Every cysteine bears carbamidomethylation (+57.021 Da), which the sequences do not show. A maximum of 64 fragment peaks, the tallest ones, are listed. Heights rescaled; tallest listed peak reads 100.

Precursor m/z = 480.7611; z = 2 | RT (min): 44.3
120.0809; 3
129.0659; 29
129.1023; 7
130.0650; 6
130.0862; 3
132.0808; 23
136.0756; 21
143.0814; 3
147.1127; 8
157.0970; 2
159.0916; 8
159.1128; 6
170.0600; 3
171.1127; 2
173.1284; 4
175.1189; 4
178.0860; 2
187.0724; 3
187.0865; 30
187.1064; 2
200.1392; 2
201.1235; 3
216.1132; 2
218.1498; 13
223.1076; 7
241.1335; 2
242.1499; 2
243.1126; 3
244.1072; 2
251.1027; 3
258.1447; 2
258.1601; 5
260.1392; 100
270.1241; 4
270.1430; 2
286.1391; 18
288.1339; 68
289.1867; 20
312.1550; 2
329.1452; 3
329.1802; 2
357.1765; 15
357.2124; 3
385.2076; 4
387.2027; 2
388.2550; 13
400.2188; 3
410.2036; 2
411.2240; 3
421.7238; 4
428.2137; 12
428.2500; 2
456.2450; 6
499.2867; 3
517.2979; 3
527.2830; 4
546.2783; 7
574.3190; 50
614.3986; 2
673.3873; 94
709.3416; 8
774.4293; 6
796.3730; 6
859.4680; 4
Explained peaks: 129.1023 = y1-H2O; 130.0862 = y1-NH3; 143.0814 = internal AA; 147.1127 = y1; 157.0970 = internal VG; 159.0916 = imm W; 171.1127 = internal VA; 187.0724 = internal GE; 200.1392 = y2-H2O; 201.1235 = y2-NH3; 218.1498 = y2; 242.1499 = internal VAA; 260.1392 = a2; 270.1241 = b2-H2O; 286.1391 = internal VGE; 288.1339 = b2; 289.1867 = y3; 357.1765 = internal GEVA; 385.2076 = internal VGEV; 387.2027 = b3; 388.2550 = y4; 421.7238 = y8-NH3++; 499.2867 = y5-H2O; 517.2979 = y5; 574.3190 = y6; 673.3873 = y7; 859.4680 = y8
Best hit: TWVGEVAAK (99%)
Modifications: none
Calculated mass: 959.5076 Da
Error: +0.0 ppm
Share of listed intensity explained: 66%
Cleavages seen: 8 of 8
From protein: Pentafunctional AROM polypeptide (A0A0F7SV77)
Location: 908-916
Measured neutral mass: 959.508 Da
Order taken from the database: none

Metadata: This sample is of Phaffia rhodozyma origin. Sample details: strain: CBS 6938; material: cells; time: 12 h culture; extract: K-ε-GG ubiquitin remnant peptide enrichment. The protein sample was treated with trypsin for digestion. Fragmentation by HCD; spectra measured on Q Exactive HF-X.